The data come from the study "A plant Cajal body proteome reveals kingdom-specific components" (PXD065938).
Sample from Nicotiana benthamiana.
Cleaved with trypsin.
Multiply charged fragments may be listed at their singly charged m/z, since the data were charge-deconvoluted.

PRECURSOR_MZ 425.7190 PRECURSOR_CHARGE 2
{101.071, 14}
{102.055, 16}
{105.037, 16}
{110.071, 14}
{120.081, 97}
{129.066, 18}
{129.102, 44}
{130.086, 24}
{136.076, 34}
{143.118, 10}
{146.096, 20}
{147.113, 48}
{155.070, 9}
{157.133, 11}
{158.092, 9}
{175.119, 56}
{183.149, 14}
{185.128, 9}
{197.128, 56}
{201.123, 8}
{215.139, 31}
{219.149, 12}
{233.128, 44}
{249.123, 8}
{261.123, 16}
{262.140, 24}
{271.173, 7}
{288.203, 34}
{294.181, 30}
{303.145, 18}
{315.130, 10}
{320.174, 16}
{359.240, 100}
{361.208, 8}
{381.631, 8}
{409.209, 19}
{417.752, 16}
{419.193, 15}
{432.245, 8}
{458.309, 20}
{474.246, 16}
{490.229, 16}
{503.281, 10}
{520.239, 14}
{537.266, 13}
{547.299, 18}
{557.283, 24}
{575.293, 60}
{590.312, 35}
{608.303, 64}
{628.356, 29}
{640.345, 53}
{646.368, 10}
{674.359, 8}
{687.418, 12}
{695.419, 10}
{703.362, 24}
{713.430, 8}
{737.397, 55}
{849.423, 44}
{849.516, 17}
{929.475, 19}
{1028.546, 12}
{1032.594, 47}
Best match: [Delta:H(2)C(2)]-FSSAAVDK (confidence 55%); or anything else (confidence 45%)
Explained peaks:
mz,ion
120.081,imm F
129.102,y1-H2O
130.086,y1-NH3
146.096,a1
147.113,y1
233.128,a2
261.123,b2
262.140,y2
361.208,y3
419.193,b4
432.245,y4
490.229,b5
503.281,y5
590.312,y6